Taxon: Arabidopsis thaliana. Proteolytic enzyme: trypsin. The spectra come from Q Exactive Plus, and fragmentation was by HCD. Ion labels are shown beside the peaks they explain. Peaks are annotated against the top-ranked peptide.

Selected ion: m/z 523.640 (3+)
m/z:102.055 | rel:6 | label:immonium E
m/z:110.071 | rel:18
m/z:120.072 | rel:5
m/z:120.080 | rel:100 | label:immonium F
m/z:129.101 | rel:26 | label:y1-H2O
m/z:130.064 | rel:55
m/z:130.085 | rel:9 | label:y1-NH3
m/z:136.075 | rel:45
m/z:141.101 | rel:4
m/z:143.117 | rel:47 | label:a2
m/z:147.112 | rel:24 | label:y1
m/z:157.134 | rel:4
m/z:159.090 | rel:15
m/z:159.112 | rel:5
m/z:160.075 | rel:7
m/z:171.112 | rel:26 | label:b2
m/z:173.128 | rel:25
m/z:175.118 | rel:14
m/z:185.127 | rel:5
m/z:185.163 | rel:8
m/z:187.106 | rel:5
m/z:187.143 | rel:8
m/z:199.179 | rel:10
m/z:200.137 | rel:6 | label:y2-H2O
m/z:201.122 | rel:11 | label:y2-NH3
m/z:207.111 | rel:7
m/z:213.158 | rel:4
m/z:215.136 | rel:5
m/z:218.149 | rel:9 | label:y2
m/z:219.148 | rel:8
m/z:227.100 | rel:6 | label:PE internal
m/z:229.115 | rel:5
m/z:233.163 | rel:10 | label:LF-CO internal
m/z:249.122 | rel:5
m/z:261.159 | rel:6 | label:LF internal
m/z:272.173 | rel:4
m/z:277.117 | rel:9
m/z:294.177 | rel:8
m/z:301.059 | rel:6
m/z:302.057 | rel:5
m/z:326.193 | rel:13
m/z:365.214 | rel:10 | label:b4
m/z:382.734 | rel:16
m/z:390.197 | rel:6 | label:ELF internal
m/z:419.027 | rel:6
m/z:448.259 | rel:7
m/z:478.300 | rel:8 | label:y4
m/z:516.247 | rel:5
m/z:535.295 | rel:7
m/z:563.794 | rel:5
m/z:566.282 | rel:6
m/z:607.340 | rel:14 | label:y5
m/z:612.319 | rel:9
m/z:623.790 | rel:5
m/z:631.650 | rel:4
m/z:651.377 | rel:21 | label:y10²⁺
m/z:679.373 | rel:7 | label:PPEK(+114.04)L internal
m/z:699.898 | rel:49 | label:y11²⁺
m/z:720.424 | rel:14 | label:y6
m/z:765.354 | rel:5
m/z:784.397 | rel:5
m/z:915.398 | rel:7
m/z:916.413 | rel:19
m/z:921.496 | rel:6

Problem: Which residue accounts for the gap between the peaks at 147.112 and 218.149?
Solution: Taking the difference yields 71.037, in agreement with alanine (A), residue mass 71.037.

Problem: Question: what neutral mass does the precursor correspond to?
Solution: In daltons, 1567.898, from (m/z − 1.00728) × 3.

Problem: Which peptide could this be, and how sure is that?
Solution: VAPPEK(+114.04)LLELFAK (confidence 99%)